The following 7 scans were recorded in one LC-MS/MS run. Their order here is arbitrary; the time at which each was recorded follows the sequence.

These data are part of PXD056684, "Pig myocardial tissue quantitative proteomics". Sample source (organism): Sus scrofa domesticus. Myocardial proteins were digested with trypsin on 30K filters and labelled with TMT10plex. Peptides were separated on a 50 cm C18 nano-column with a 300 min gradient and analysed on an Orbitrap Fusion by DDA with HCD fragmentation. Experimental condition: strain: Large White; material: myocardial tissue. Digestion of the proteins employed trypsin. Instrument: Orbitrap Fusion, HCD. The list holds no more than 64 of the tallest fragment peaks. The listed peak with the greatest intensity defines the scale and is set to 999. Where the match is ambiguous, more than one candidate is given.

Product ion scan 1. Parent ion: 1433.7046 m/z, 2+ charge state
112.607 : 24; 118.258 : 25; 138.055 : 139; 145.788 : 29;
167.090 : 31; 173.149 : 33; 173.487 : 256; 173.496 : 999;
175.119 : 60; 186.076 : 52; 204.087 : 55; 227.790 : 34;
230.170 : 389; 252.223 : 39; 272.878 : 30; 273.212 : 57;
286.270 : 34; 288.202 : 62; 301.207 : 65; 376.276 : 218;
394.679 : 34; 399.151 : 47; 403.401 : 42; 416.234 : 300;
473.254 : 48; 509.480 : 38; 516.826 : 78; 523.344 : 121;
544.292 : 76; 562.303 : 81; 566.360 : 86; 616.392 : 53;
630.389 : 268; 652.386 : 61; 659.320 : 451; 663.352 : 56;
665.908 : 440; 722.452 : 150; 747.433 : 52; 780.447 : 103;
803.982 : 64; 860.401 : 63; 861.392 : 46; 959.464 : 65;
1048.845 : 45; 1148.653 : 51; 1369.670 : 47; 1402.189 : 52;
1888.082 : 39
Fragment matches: whole tag at 230.170 | a1 at 273.212 | b1 at 301.207 | y1 at 376.276 | b2 at 416.234 | b3 at 473.254 | y2 at 523.344 | b4 at 544.292 | y3 at 652.386 | b5 at 659.320 | y4 at 780.447 | b7 at 860.401 | b8 at 959.464
Peptide: [TMT6plex]-ADGAN[Deamidated]SNVFSM[Oxidation]FEQTQIQEFK[TMT6plex] (0.98)
RT: 217.5 min

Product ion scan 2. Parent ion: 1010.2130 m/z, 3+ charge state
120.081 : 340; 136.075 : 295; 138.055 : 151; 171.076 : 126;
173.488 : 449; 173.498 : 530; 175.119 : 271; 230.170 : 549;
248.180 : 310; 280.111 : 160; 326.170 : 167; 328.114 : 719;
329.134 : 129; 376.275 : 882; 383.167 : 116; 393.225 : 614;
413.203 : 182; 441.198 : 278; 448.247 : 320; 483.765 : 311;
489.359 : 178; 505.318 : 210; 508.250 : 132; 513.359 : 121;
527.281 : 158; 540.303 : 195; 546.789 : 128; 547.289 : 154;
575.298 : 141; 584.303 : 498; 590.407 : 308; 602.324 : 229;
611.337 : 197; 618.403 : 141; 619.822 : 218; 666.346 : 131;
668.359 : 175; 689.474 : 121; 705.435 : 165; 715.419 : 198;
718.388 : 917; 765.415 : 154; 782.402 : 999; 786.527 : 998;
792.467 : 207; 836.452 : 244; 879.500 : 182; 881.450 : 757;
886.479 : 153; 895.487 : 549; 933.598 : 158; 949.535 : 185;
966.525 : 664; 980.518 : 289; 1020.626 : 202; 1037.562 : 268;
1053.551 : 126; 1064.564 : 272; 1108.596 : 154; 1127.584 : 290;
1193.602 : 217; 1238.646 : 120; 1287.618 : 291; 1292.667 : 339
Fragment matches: imm(F) at 120.081 | imm(Y) at 136.075 | whole tag at 230.170 | int PDD at 328.114 | y1 at 376.275 | int PDDL at 441.198 | y2 at 489.359 | b3 at 513.359 | y3 at 590.407 | y4 at 689.474 | y10^2+ at 705.435 | b5 at 715.419 | y5 at 786.527 | b7 at 886.479 | y6 at 933.598 | y7 at 1020.626 | b10 at 1193.602 | b11 at 1292.667
Peptide: [TMT6plex]-GIISDGNSYGVPDDLLYSFPVTIK[TMT6plex] (0.99)
RT: 306.1 min

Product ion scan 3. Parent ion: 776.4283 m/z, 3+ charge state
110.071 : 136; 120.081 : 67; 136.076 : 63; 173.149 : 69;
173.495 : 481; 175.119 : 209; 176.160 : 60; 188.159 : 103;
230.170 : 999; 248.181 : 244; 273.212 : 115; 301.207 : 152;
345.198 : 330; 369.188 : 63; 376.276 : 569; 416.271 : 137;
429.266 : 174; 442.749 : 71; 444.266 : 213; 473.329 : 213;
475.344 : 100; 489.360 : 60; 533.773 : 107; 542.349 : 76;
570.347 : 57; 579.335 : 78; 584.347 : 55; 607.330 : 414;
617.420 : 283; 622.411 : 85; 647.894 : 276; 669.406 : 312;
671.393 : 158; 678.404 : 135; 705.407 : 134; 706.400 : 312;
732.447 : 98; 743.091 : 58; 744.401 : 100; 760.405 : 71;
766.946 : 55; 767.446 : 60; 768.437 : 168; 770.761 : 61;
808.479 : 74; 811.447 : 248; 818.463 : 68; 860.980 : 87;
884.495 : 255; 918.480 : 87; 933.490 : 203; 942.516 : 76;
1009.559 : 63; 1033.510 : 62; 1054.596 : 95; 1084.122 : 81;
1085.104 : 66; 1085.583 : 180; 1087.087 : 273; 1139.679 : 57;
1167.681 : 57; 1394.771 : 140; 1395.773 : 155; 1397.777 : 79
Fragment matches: imm(F) at 120.081 | imm(Y) at 136.076 | whole tag at 230.170 | b1 at 345.198 | y1 at 376.276 | a2 at 416.271 | b2 at 444.266 | y2 at 475.344 | a3 at 579.335 | b3 at 607.330 | y3 at 622.411 | y6^2+ at 647.894 | a4 at 678.404 | y7^2+ at 705.407 | b4 at 706.400 | b9^2+ at 760.405 | precursor-NH3^3+ at 770.761 | y4 at 808.479 | y9^2+ at 811.447 | y10^2+ at 860.980 | b6 at 918.480 | y11^2+ at 942.516 | b7 at 1033.510
Peptide: [TMT6plex]-DVYVPDDK[TMT6plex]EE[Carbamidomethyl]FVK[TMT6plex] (0.90)
RT: 113.4 min

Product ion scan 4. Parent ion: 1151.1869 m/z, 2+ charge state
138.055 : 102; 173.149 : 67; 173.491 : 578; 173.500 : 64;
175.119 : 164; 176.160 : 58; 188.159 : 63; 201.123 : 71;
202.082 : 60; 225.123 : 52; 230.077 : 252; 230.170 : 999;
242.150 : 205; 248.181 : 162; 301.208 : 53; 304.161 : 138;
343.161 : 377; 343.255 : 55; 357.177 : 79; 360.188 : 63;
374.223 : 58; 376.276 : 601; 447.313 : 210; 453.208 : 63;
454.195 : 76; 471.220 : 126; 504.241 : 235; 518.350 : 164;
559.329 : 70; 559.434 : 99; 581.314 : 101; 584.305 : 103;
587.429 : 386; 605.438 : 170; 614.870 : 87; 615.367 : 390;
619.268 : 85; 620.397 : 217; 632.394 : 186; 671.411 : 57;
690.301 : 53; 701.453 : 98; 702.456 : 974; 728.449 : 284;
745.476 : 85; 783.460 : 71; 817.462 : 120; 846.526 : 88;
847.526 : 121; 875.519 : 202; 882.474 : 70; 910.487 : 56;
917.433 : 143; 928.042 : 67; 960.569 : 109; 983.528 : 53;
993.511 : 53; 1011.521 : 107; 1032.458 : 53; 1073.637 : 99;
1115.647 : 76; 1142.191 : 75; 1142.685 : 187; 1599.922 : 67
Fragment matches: int N[Deamidated]N-CO at 202.082 | int N[Deamidated]N at 230.077 | whole tag at 230.170 | int N[Deamidated]NL at 343.161 | y1 at 376.276 | y2 at 447.313 | y3 at 518.350 | a1 at 559.434 | b1 at 587.429 | b7^2+ at 614.870 | y4-NH3 at 615.367 | y4 at 632.394 | b8^2+ at 671.411 | b2 at 702.456 | y5-NH3 at 728.449 | y5 at 745.476 | y6 at 846.526 | b13^2+ at 928.042 | y7 at 960.569 | b6 at 1115.647 | precursor-H2O^2+ at 1142.191 | precursor-NH3^2+ at 1142.685 | y13 at 1599.922
Peptide: [TMT6plex]-K[TMT6plex]N[Deamidated]NLGELINTLNAAK[TMT6plex] (0.99)
RT: 181.4 min

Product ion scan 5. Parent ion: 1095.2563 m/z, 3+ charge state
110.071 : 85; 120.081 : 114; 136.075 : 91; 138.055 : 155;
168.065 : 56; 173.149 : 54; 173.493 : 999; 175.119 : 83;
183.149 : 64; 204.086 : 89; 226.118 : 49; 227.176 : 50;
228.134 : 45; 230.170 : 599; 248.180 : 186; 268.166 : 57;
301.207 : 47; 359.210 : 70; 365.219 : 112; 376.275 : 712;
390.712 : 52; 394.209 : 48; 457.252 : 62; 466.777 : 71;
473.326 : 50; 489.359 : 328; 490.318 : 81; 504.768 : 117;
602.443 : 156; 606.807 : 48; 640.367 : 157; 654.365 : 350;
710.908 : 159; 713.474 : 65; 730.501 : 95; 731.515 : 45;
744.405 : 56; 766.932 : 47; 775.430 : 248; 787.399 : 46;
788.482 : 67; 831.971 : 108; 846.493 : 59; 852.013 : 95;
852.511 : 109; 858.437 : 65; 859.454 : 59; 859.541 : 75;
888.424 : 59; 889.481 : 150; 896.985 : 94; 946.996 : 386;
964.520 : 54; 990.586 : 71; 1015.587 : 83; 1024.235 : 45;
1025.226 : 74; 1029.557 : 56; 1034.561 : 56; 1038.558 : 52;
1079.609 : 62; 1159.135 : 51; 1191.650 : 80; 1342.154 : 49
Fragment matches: imm(F) at 120.081 | int II at 227.176 | whole tag at 230.170 | b1 at 359.210 | y1 at 376.275 | b4^2+ at 466.777 | y2 at 489.359 | y3 at 602.443 | b6^2+ at 654.365 | b7^2+ at 710.908 | y4-NH3 at 713.474 | y4 at 730.501 | b8^2+ at 775.430 | b9^2+ at 831.971 | y13-NH3^2+ at 859.454 | y5 at 859.541 | b10^2+ at 889.481 | b11^2+ at 946.996 | y6 at 990.586 | b5 at 1079.609 | y8 at 1191.650
Peptide: [TMT6plex]-EK[TMT6plex]SEFK[Succinyl]LELDDVTSNMEQIIK[TMT6plex] (0.90)
RT: 252.2 min

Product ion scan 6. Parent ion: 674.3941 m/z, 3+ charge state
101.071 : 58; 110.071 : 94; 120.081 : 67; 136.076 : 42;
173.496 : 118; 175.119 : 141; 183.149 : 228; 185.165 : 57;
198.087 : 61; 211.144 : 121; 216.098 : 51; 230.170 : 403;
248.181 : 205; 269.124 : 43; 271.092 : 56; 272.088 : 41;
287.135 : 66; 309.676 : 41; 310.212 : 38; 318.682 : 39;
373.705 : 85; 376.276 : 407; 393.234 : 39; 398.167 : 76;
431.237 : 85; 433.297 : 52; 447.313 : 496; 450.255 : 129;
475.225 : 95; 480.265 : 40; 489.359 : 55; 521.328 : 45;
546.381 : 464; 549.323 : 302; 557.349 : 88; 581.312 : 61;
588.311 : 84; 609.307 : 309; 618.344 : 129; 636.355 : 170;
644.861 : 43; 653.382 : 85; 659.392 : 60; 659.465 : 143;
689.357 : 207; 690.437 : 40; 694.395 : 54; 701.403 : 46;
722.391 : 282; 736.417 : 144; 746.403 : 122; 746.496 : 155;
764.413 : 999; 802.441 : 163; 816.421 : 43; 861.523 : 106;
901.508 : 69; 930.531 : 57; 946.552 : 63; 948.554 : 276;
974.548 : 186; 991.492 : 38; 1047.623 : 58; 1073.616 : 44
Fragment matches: imm(Q) at 101.071 | imm(Y) at 136.076 | int PL-CO at 183.149 | int SQ-H2O at 198.087 | int PL at 211.144 | int SQ at 216.098 | whole tag at 230.170 | int PLV at 310.212 | y1 at 376.276 | b1 at 393.234 | y2 at 447.313 | b2 at 450.255 | a3 at 521.328 | y3 at 546.381 | b3 at 549.323 | b4-H2O at 618.344 | b4 at 636.355 | y4 at 659.465 | a5 at 736.417 | b5-H2O at 746.403 | y5 at 746.496 | b5 at 764.413 | y6 at 861.523 | a7 at 946.552 | y7 at 948.554 | b7 at 974.548 | y8 at 1047.623 | b8 at 1073.616
Peptide: [TMT6plex]-YGVSQPLVSN[Deamidated]SIVAK[TMT6plex] (0.99)
RT: 139.4 min

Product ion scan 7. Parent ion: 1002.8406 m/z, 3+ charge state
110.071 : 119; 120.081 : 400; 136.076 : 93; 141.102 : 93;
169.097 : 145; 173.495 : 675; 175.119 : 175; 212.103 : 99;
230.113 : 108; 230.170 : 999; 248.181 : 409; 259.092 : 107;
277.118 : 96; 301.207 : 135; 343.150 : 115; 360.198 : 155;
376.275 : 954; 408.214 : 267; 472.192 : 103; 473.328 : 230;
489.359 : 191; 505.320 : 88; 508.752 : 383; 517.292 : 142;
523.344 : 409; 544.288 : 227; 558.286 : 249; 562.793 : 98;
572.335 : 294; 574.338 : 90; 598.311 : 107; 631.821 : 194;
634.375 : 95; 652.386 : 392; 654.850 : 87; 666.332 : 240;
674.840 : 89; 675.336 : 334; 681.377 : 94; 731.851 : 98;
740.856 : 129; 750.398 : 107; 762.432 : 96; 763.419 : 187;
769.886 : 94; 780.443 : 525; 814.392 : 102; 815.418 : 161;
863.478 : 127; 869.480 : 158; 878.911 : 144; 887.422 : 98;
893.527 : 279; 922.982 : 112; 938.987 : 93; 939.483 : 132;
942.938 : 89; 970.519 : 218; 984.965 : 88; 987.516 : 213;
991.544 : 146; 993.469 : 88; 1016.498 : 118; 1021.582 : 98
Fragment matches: imm(F) at 120.081 | int QT-H2O at 212.103 | int QT at 230.113 | whole tag at 230.170 | int FE at 277.118 | y1 at 376.275 | b6^2+ at 408.214 | b8^2+ at 508.752 | y2 at 523.344 | b9^2+ at 558.286 | b3 at 572.335 | b10^2+ at 631.821 | y3-H2O at 634.375 | y3 at 652.386 | b11-H2O^2+ at 666.332 | b11^2+ at 675.336 | b12-H2O^2+ at 731.851 | b12^2+ at 740.856 | y4-H2O at 762.432 | y4-NH3 at 763.419 | y4 at 780.443 | b13^2+ at 814.392 | b6 at 815.418 | b14^2+ at 878.911 | y5 at 893.527 | b15^2+ at 942.938 | b16^2+ at 993.469 | b8 at 1016.498 | y6 at 1021.582
Peptide: [TMT6plex]-RADGAN[Deamidated]SNVFSMFEQTQIQEFK[TMT6plex] (0.95)
RT: 203.7 min